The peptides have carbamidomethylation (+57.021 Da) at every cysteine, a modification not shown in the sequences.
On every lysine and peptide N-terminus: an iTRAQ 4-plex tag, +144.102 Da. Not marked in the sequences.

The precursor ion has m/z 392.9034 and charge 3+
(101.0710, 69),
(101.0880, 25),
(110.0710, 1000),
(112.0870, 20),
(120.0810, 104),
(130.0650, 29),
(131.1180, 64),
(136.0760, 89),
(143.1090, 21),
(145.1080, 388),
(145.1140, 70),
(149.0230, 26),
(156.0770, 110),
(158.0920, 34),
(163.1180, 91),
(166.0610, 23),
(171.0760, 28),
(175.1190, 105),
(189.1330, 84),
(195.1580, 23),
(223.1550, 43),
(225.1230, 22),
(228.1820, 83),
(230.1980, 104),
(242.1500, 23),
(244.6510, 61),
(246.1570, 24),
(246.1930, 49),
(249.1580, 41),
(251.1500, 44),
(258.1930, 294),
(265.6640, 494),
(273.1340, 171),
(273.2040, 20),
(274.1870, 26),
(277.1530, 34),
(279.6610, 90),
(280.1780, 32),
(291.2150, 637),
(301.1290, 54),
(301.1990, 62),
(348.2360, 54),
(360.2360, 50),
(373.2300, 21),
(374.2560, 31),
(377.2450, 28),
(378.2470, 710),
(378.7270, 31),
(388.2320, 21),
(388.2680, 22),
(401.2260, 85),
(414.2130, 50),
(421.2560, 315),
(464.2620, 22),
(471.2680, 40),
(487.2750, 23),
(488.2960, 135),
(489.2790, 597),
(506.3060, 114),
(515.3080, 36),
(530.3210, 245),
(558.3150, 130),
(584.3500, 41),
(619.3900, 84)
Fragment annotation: 291.2150: y1 +K, 378.2470: y2 +S, 506.3060: y3 +Q, 619.3900: y4 +L, 378.7270: y5^2 +H, 258.1930: b1 +I, 421.2560: b2 +Y, 558.3150: b3 +H, 279.6610: b3^2, 273.2040: y1-H2O, 274.1870: y1-NH3, 360.2360: y2-H2O, 488.2960: y3-H2O, 489.2790: y3-NH3, 244.6510: y3-H2O^2, 230.1980: a1, 530.3210: a3, 223.1550: int HL-CO, 242.1500: int LQ, 251.1500: int HL, 273.1340: int YH-CO, 301.1290: int YH, 414.2130: int YHL, 101.0710: Imm-Q, 110.0710: Imm-H, 136.0760: Imm-Y, 145.1080: intact tag
Sequence: IYHLQSK 0.99
Modifications: only the fixed ones; Chemical formula: C49[13C]6H89N13[15N]2O13; Theoretical neutral mass: 1175.6906 Da; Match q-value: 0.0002

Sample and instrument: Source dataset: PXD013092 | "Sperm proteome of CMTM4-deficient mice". The sample was prepared from Mus musculus. Conditions of this sample: material: sperm; itraq mix: Cmtm4 knockout and wild type. Proteolysis: trypsin. The mass spectrometer used for acquisition was Q Exactive.